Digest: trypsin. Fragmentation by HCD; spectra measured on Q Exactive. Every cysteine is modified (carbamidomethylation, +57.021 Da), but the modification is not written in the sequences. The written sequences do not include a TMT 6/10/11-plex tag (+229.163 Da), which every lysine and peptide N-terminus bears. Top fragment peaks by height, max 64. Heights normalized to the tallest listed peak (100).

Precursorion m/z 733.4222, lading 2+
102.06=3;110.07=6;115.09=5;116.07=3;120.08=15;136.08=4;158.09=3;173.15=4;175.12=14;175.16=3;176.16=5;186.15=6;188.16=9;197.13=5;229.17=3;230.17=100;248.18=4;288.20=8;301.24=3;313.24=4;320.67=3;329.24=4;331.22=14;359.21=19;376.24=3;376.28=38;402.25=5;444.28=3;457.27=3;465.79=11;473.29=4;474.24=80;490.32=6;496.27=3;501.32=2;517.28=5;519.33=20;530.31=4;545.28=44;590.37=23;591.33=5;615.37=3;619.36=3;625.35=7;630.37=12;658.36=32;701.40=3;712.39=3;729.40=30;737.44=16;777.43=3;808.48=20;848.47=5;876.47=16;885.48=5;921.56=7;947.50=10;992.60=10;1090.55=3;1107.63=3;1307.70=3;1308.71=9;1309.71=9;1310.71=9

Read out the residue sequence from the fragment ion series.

At charge 2+, a precursor m/z of 733.4222 gives a neutral mass of 1464.830 Da.

y series from the C-terminal end, starting value H2O + H+ (19.018):
y1 376.28: +357.26 = K(+229.16)
y2 519.33: +143.05 = E(+14.02)
y3 590.37: +71.04 = A
y4 737.44: +147.07 = F
y5 808.48: +71.04 = A
y6 921.56: +113.08 = L/I
y7 992.60: +71.04 = A
y8 1107.63: +115.03 = D
The gap from the last y ion to the whole peptide (MH+) is 358.21, which corresponds to E with the terminal +229.16

Beginning at a proton (1.007), read the b ions from the N-terminus:
b1 359.21: +358.20 = E with the terminal +229.16
b2 474.24: +115.03 = D
b3 545.28: +71.04 = A
b4 658.36: +113.08 = L/I
b5 729.40: +71.04 = A
b6 876.47: +147.07 = F
b7 947.50: +71.03 = A
b8 1090.55: +143.05 = E(+14.02)
Beyond the last b ion, up to the whole peptide (MH+, less water): 357.28 = K(+229.16)

Peptide matched to the spectrum: EDAIAFAE(+14.02)K, computed mass 1464.823 Da. Note that the steps do not separate L from I.

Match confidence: 0.90
Explained peaks: Imm-E (102.06) | Imm-F (120.08) | whole tag (230.17) | a_1 (331.22) | b_1 (359.21) | y_1 (376.28) | b_2 (474.24) | y_2-18 (501.32) | a_3 (517.28) | y_2 (519.33) | b_3 (545.28) | y_3 (590.37) | a_4 (630.37) | b_4 (658.36) | a_5 (701.40) | b_5 (729.40) | y_4 (737.44) | y_5 (808.48) | a_6 (848.47) | b_6 (876.47) | y_6 (921.56) | b_7 (947.50) | y_7 (992.60) | b_8 (1090.55) | y_8 (1107.63)